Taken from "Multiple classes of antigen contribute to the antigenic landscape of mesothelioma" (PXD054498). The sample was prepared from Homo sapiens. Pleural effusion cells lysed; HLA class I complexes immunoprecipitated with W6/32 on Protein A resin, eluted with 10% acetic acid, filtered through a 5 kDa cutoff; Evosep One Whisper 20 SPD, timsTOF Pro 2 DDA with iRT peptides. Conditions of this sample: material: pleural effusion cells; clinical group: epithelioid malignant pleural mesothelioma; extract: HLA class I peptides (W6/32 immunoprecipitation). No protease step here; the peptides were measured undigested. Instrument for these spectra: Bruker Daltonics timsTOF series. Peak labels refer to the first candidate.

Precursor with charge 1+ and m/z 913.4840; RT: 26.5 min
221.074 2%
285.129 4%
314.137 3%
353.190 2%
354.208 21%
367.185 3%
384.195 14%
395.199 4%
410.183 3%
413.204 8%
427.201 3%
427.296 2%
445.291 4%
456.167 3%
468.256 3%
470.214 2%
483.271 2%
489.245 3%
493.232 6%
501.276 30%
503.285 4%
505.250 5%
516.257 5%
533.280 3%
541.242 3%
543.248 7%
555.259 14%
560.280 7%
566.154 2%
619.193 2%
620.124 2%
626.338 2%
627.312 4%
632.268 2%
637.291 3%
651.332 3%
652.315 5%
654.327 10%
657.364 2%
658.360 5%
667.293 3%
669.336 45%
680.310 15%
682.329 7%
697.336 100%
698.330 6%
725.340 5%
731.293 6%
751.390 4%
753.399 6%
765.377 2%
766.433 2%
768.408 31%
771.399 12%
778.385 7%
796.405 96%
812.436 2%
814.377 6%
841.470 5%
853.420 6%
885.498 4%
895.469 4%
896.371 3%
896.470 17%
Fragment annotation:
697.336,b7+
796.405,b8+
669.336,a7+
768.408,a8+
501.276,y4+
354.208,y3+
896.470,p-NH3+
680.310,b7-NH3+
384.195,int(VFH)
771.399,y7+
413.204,b5+
543.248,b6-NH3+
560.280,b6+
778.385,b8-H2O+
698.330,b7+ 13C
395.199,b5-H2O+
285.129,int(FH)
895.469,p-H2O+
314.137,b4+
483.271,y4-H2O+
657.364,y6+
Peptide call: AANGVFHVV [very strong, 99%]
Elemental formula: C42H64N12O11 | Monoisotopic mass: 912.4818 Da | Precursor error: -5.5 ppm | Explained intensity: 71% | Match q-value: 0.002 | Protein's organism: Homo sapiens | Residues the ladder does not order: none